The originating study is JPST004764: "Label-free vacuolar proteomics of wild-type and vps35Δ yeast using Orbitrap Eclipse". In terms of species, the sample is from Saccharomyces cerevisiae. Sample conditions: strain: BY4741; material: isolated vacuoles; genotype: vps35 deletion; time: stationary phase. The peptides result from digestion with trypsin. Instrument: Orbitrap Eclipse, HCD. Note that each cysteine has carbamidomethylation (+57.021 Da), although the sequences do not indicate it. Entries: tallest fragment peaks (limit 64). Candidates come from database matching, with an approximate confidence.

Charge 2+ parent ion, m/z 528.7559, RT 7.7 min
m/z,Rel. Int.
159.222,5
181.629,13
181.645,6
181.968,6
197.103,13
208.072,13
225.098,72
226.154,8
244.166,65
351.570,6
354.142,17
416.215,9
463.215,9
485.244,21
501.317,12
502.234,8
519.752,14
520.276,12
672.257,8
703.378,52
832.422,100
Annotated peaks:
y5 501.317
y7 +SD 703.378
y8 +E 832.422
y9²⁺ +H 485.244
b2 +SH 225.098
b3 +E 354.142
a2 197.103
precursor-H2O²⁺ 519.752
Best match: SHESDLAAAR
Match confidence: high, 90%
Elemental formula: C42H69N15O17 | Monoisotopic mass: 1055.4996 Da | Error: -2.2 ppm | Cleavages seen: 4 of 9 | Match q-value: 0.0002 | Measured neutral mass: 1055.497 Da | Order taken from the database: S4-D5, L6-R10